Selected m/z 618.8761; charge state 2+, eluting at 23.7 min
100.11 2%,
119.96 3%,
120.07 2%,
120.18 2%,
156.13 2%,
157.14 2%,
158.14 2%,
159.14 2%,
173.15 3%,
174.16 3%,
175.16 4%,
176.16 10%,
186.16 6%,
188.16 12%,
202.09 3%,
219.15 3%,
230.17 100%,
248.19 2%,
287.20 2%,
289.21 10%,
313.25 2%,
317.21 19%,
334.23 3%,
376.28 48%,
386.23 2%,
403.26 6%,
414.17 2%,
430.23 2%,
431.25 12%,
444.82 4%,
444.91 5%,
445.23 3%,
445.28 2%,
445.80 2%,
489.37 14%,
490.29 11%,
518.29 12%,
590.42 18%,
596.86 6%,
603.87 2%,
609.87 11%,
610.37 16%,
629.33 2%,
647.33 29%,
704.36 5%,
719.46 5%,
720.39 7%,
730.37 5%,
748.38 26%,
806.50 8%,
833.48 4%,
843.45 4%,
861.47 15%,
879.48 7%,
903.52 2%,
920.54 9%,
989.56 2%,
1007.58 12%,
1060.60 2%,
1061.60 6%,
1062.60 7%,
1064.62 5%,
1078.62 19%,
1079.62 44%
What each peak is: intact tag = 230.17, a1 = 289.21, b1 = 317.21, y1 = 376.28, a2 = 403.26, b2 = 431.25, y2 = 489.37, a3 = 490.29, b3 = 518.29, y3 = 590.42, parent-H2O(2+) = 609.87, parent-NH3(2+) = 610.37, b4 = 647.33, y4 = 719.46, a5 = 720.39, b5-H2O = 730.37, b5 = 748.38, y5 = 806.50, b6-H2O = 843.45, b6 = 861.47, y6-NH3 = 903.52, y6 = 920.54
Putative IDs:
#1 [TMT6plex]-SNSETIK[TMT6plex]: probable
Elemental formula: C47[13C]8H95N11[15N]2O18
Monoisotopic mass: 1235.7127 Da
Error: +20.1 ppm
Explained intensity: 65%
Backbone bonds with an ion: 6 of 6
Order taken from the database: none

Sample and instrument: A single TMT-labelled proteomics run of an Erwinia sample, apparently testing acquisition settings (Top10 HCD, isolation width 2, stepped collision energy 45, 60 min gradient). Digest: trypsin. Fragmentation was done with HCD.